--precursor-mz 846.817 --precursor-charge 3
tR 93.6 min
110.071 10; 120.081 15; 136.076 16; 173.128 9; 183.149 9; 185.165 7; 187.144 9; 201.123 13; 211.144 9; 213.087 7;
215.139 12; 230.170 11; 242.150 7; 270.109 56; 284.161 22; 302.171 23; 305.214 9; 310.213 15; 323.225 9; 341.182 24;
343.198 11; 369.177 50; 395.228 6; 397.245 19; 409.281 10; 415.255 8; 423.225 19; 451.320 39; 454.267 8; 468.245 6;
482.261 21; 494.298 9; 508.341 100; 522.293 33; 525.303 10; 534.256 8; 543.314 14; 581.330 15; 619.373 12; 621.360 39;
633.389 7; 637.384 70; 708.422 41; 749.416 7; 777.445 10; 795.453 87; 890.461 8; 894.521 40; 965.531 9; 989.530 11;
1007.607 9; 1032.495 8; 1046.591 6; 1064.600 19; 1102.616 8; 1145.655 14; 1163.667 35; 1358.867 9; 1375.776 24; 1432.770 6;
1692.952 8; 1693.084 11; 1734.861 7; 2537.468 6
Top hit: SLTLQPDPIVVPGDVIVSAEGK[+304.2071]
Estimated probability: 0.99
PTMs: a TMTpro tag on K22
Bonds covered: 15 of 21
From protein: Ganglioside GM2 activator (Gm2a, A0A8I6A5G9)
Species: Rattus norvegicus
Observed mass: 2537.429 Da
Peak assignments: 451.320 is y1 +K[+304.2071] | 508.341 is y2 +G | 637.384 is y3 +E | 708.422 is y4 +A | 795.453 is y5 +S | 894.521 is y6 +V | 1007.607 is y7 +I | 1375.776 is y11 | 201.123 is b2 +SL | 302.171 is b3 +T | 415.255 is b4 +L | 543.314 is b5 +Q | 965.531 is b9 | 1064.600 is b10 +V | 1163.667 is b11 +V | 1432.770 is b14 +PGD | 619.373 is y3-18 | 777.445 is y5-18 | 284.161 is b3-18 | 397.245 is b4-18 | 525.303 is b5-18 | 1046.591 is b10-18 | 1145.655 is b11-18 | 173.128 is a2 | 183.149 is int PI-28 | 187.144 is int LT-28 | 211.144 is int PI | 213.087 is int PD | 215.139 is int LT | 242.150 is int LQ | 270.109 is int PGD | 310.213 is int PIV | 343.198 is int TLQ | 369.177 is int VPGD | 409.281 is int PIVV | 423.225 is int PDPI | 482.261 is int PGDVI | 522.293 is int PDPIV | 581.330 is int PGDVIV | 621.360 is int PDPIVV | 305.214 is cleaved tag

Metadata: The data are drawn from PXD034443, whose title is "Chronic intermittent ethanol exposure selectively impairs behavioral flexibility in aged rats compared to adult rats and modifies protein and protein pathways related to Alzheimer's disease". Species sampled: Rattus norvegicus. The sample: material: hippocampus; time: young adult (8 weeks old at start); tmt mix: ethanol gavage and water gavage rats; fraction: 19. Protein digestion was performed with trypsin. Mass spectrometer: Q Exactive HF.